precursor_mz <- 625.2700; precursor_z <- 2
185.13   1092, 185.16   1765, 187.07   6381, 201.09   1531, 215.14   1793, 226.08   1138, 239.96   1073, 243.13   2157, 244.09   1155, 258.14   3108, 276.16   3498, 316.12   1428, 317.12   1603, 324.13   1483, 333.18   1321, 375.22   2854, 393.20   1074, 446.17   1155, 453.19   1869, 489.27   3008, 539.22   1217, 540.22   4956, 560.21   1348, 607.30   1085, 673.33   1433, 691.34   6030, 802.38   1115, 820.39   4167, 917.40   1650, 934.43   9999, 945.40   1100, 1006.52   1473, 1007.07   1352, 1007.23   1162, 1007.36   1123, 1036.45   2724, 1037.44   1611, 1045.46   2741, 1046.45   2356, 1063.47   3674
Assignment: DAENEW[Oxidation]NVEK (prob. 90%)
Modifications: oxidation on W6
Chemical formula: C52H76N14O22
Monoisotopic mass: 1248.5259 Da
Precursor error: -0.3 ppm
Intensity explained: 66%
Bond coverage: 7 of 9
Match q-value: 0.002
From protein: DNA-directed RNA polymerases I and III subunit RPAC1 (RPC40, P07703)
Protein positions: 26-35
Taxon: Saccharomyces cerevisiae
Neutral mass: 1248.525 Da
Residues whose order the peaks leave open: D1-A2, E9-K10
Ion assignments: 187.07 [b2], 201.09 [internal AE], 226.08 [internal EN-H2O], 244.09 [internal EN], 258.14 [y2-H2O], 276.16 [y2], 316.12 [b3], 317.12 [internal W[Oxidation]N], 375.22 [y3], 446.17 [internal NEW[Oxidation]], 489.27 [y4], 560.21 [internal NEW[Oxidation]N], 673.33 [y5-H2O], 691.34 [y5], 802.38 [y6-H2O], 820.39 [y6], 917.40 [y7-NH3], 934.43 [y7], 1045.46 [y8-H2O], 1046.45 [y8-NH3], 1063.47 [y8]

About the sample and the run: organism=Saccharomyces cerevisiae. Experimental condition: material: affinity pull-down eluate. Digest: trypsin. Analysis was carried out on Orbitrap Fusion Lumos. Charge deconvolution was applied to those fragments whose charge was readable.